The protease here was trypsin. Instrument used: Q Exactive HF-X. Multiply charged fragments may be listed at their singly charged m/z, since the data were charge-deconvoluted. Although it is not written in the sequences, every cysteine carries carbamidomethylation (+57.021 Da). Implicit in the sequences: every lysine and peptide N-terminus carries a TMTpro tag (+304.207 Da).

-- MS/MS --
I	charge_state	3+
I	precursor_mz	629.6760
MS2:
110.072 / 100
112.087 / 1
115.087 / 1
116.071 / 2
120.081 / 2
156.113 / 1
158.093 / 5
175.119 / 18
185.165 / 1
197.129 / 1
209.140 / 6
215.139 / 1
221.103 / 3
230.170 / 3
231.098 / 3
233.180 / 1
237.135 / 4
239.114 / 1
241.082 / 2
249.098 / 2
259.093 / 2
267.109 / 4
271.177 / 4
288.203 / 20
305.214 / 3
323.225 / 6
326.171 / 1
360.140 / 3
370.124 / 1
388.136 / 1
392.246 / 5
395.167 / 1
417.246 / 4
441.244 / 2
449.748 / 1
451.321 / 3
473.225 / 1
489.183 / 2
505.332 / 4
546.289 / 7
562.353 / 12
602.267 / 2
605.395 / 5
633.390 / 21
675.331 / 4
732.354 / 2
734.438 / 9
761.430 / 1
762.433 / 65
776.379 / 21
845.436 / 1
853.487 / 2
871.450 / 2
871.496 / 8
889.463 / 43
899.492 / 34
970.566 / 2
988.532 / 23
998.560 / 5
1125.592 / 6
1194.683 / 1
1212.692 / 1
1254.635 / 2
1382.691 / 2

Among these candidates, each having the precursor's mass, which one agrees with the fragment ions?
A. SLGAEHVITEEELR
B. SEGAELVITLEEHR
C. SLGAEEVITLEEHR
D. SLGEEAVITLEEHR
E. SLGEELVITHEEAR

A, peptide SLGAEHVITEEELR. The number of matched b and y ions is 19 for A, 2 for B, 9 for C, 5 for D and 5 for E.

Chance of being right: 99%
Labelled peaks:
- 110.072: imm H
- 112.087: imm R-NH3
- 158.093: y1-NH3
- 175.119: y1
- 197.129: int. IT-H2O
- 209.140: int. HV-CO
- 215.139: int. IT
- 231.098: int. TE
- 237.135: int. HV
- 239.114: int. EH-CO
- 241.082: int. EE-H2O
- 249.098: int. EH-H2O
- 259.093: int. EE
- 267.109: int. EH
- 271.177: y2-NH3
- 288.203: y2
- 305.214: tag ion
- 360.140: int. TEE
- 370.124: int. EEE-H2O
- 388.136: int. EEE
- 392.246: b1
- 395.167: int. GAEH
- 417.246: y3
- 441.244: b6-H2O(2+)
- 473.225: int. ITEE
- 489.183: int. TEEE
- 505.332: b2
- 546.289: y4
- 562.353: b3
- 605.395: a4
- 633.390: b4
- 675.331: y5
- 734.438: a5
- 762.433: b5
- 776.379: y6
- 871.450: y7-H2O
- 871.496: a6
- 889.463: y7
- 899.492: b6
- 970.566: a7
- 988.532: y8
- 998.560: b7
- 1125.592: y9
- 1194.683: b9-H2O
- 1212.692: b9
- 1254.635: y10
- 1382.691: y12